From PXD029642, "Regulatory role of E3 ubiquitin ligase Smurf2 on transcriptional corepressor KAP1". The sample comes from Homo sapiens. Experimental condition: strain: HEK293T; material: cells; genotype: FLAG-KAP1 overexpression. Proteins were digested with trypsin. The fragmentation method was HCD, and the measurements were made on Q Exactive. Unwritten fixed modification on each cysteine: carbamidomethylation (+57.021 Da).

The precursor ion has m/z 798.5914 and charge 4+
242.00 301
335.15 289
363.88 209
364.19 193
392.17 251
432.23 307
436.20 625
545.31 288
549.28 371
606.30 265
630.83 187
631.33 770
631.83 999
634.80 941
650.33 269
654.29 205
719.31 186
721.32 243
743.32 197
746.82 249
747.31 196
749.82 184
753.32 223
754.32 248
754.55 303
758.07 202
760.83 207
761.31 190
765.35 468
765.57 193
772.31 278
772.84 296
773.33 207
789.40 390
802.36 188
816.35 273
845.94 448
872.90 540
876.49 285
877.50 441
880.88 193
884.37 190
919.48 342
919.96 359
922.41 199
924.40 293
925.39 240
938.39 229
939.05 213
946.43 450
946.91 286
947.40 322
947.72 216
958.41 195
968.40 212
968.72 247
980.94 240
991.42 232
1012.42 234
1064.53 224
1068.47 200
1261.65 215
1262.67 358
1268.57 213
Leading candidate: TVYCNVHKHEPLVLFCESCDTLTCR, carrying an iron(III) ion in place of three protons (+52.911 Da) at an undetermined site 90%
Precursor neutral mass: 3190.336 Da
Labelled peaks:
242.00 301 unknown
335.15 289 y2
363.88 209 unknown
364.19 193 b3
392.17 251 unknown
432.23 307 unknown
436.20 625 y3
545.31 288 unknown
549.28 371 y4
606.30 265 unknown
630.83 187 unknown
631.33 770 unknown
631.83 999 unknown
634.80 941 b10^2
650.33 269 y5
654.29 205 unknown
719.31 186 b6-H2O
721.32 243 unknown
743.32 197 unknown
746.82 249 unknown
747.31 196 unknown
749.82 184 unknown
753.32 223 unknown
754.32 248 unknown
754.55 303 unknown
758.07 202 unknown
760.83 207 unknown
761.31 190 unknown
765.35 468 y6
765.57 193 unknown
772.31 278 unknown
772.84 296 unknown
773.33 207 y18^3
789.40 390 b13^2
802.36 188 unknown
816.35 273 unknown
845.94 448 b14^2
872.90 540 unknown
876.49 285 unknown
877.50 441 unknown
880.88 193 unknown
884.37 190 unknown
919.48 342 b15^2
919.96 359 unknown
922.41 199 unknown
924.40 293 unknown
925.39 240 y7
938.39 229 unknown
939.05 213 unknown
946.43 450 unknown
946.91 286 unknown
947.40 322 unknown
947.72 216 unknown
958.41 195 unknown
968.40 212 unknown
968.72 247 unknown
980.94 240 unknown
991.42 232 unknown
1012.42 234 y8
1064.53 224 unknown
1068.47 200 unknown
1261.65 215 unknown
1262.67 358 unknown
1268.57 213 b10